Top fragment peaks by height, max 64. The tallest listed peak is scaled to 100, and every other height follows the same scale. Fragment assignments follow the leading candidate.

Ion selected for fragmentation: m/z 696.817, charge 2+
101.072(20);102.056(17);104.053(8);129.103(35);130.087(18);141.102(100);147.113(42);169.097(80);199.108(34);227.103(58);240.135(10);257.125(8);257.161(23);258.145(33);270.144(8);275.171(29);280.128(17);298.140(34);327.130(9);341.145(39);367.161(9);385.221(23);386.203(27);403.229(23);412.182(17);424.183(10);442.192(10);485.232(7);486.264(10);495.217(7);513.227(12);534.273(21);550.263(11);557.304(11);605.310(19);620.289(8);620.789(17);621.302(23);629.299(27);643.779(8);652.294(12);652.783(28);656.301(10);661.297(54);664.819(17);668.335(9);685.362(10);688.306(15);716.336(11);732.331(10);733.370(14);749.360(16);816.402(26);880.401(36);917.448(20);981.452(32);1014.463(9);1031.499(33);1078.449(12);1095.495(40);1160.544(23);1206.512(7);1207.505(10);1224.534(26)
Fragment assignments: {"y1 +K": 147.113, "y2 +Q": 275.171, "y3 +Q": 403.229, "y4 +M(ox)": 550.263, "y5 +A": 621.302, "y6 +Q": 749.360, "y7 +M": 880.401, "y8 +T": 981.452, "y9 +N": 1095.495, "y10 +E": 1224.534, "y11^2 +P": 661.297, "b2 +AP": 169.097, "b3 +E": 298.140, "b4 +N": 412.182, "b5 +T": 513.227, "y1-18": 129.103, "y1-17": 130.087, "y2-18": 257.161, "y2-17": 258.145, "y3-18": 385.221, "y3-17": 386.203, "y4-64": 486.264, "y5-64": 557.304, "y6-64": 685.362, "y6-17": 732.331, "y7-64": 816.402, "y8-64": 917.448, "y9-64": 1031.499, "y10-17": 1207.505, "y11-64^2": 629.299, "y11-18^2": 652.294, "y11-17^2": 652.783, "b3-18": 280.128, "b5-18": 495.217, "a2": 141.102, "a3": 270.144, "a5": 485.232, "parent-64^2": 664.819, "parent-17^2": 688.306, "int. PE-28": 199.108, "int. PE": 227.103, "int. QQ": 257.125, "int. PEN": 341.145, "int. PENT": 442.192, "Q immonium": 101.072, "E immonium": 102.056, "M immonium": 104.053}
Best candidate: APENTMQAM(ox)QQK [70%] / APENTM(ox)QAMQQK [30%]
Positional isomers that this scan does not fully resolve.

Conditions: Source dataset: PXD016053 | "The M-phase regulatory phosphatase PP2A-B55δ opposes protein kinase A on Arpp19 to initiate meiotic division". Species sampled: Xenopus laevis. Peptides were produced with trypsin as the protease. Run on Q Exactive Plus.